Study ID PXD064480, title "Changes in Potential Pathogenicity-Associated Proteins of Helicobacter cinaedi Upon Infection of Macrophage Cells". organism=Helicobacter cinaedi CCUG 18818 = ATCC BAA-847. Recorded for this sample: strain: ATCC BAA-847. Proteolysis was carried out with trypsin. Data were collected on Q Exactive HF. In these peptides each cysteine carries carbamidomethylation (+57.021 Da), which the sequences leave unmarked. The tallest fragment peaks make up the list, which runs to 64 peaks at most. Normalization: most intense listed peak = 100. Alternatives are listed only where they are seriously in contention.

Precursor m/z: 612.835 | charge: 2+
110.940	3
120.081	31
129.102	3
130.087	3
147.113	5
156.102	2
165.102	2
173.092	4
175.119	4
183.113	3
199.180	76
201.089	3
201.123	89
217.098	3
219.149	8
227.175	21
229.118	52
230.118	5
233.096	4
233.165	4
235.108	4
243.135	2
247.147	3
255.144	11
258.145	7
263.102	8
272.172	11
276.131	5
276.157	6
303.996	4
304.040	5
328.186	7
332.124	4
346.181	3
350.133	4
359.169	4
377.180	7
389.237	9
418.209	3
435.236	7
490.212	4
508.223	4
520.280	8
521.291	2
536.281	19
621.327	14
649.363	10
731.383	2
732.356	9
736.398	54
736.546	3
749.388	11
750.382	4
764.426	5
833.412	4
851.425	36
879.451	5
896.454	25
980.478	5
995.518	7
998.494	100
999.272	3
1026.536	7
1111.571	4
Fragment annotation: y8 (998.494); int(SL) (201.123); a2 (199.180); y6 (736.398); y7 (851.425); imm(F) (120.081); b2 (227.175); y4 (536.281); y2-NH3 (255.144); y2 (272.172); y5 (649.363); int(FD) (263.102); y3 (435.236); y8-H2O (980.478); y9 (1111.571); y7-H2O (833.412); int(FDS-H2O) (332.124); y1 (175.119); int(FDS) (350.133); int(FD-CO) (235.108); int(SL-H2O) (183.113); y3-NH3 (418.209)
Leading candidate: LIFDSLTYPR [confident]
Explained intensity: 65%
Bonds covered: 9 of 9
Order not shown by the fragments: none
Another precursor seems to contribute: DLVFQTMIEK (2+), giving y1 (147.113); b2 (229.118); y2 (276.157); b3 (328.186); y3 (389.237); y4 (520.280); y5 (621.327); y6 (749.388); y7 (896.454); y8 (995.518)